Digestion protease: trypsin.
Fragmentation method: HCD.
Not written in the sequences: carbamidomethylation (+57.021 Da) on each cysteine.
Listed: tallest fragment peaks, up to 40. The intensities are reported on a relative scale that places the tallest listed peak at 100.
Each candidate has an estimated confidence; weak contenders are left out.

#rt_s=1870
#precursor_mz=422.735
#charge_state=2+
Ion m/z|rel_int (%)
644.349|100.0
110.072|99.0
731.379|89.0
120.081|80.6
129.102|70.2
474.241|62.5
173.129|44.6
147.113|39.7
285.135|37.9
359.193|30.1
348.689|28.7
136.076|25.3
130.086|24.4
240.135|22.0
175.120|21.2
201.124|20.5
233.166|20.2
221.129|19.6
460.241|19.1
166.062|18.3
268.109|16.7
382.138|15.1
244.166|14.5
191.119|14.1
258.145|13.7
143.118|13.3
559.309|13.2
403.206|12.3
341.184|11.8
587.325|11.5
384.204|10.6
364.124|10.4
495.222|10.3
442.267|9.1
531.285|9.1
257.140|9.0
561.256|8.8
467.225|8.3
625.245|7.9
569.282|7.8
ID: LSGIANNR
Certainty: near certain
PTMs: none | Formula: C34H61N13O12 | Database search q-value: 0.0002
Peak annotations: 173.129: a2; 175.120: y1; 201.124: b2; 240.135: b3-H2O; 258.145: b3; 403.206: y3; 442.267: b5; 474.241: y4; 587.325: y5; 644.349: y6; 731.379: y7